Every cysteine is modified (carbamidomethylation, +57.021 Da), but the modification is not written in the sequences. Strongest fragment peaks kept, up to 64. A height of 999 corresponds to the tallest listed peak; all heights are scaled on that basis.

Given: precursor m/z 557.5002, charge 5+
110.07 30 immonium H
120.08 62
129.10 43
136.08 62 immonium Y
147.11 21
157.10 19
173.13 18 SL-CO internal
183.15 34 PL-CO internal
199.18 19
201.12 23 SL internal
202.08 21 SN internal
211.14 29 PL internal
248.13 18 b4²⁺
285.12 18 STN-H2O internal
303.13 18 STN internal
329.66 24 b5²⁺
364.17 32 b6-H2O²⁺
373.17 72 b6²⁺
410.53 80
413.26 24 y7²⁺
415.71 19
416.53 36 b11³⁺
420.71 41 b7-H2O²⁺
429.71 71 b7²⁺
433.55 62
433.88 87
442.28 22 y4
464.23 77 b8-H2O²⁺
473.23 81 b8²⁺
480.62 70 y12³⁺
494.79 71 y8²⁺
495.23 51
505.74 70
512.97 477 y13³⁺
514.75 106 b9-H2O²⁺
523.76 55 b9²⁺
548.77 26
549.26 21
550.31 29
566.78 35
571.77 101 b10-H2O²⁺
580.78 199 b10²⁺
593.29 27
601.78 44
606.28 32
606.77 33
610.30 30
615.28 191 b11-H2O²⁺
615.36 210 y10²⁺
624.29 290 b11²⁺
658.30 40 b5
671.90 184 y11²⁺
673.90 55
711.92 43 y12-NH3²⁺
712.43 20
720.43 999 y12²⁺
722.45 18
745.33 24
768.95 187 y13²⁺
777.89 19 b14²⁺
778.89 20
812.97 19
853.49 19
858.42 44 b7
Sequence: RSNHYSLSTNSPPLIQYVQRPLGR
How sure: confident
Other possibilities: none found
Mods: none; Monoisotopic mass: 2782.4627 Da; Precursor mass error: +0.7 ppm; Neutral mass: 2782.465 Da; Stretches of unproven order: R1-H4, I15-Q16, V18-R20, P21-R24

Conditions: Recorded for this sample: run type: standard. Fragmentation: HCD. Origin: chemical peptide synthesis.